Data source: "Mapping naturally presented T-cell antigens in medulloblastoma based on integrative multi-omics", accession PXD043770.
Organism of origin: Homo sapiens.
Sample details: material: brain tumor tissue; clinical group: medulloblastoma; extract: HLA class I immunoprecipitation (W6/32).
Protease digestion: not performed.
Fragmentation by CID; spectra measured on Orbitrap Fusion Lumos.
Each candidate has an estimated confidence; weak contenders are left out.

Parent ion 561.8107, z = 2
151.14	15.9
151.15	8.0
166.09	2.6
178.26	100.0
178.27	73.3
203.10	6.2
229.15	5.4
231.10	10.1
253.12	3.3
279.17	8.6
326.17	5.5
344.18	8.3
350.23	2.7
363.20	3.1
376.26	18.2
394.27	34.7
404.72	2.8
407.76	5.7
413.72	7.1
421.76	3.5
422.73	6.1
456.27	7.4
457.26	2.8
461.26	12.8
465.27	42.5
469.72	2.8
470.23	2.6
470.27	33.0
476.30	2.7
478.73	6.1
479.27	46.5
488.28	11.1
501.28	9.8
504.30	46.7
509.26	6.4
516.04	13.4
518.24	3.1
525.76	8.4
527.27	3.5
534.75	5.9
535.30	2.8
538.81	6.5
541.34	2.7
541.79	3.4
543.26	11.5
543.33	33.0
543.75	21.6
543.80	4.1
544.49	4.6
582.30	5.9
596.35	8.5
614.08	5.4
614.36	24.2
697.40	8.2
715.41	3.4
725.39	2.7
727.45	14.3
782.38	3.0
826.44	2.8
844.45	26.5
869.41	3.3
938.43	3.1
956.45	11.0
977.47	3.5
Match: DRTKITELF (confidence 99%)
Modified residues: none
Mass error: -1.1 ppm
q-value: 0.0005
Organism: Homo sapiens
Ions assigned: 166.09 -> y(1) | 279.17 -> y(2) | 326.17 -> int ITE-H2O | 344.18 -> int ITE | 413.72 -> b(7)-H2O²⁺ | 422.73 -> b(7)²⁺ | 470.27 -> b(8)-H2O²⁺ | 479.27 -> b(8)²⁺ | 501.28 -> b(4) | 504.30 -> y(8)²⁺ | 509.26 -> y(4) | 596.35 -> b(5)-H2O | 614.36 -> b(5) | 697.40 -> b(6)-H2O | 715.41 -> b(6) | 826.44 -> b(7)-H2O | 844.45 -> b(7)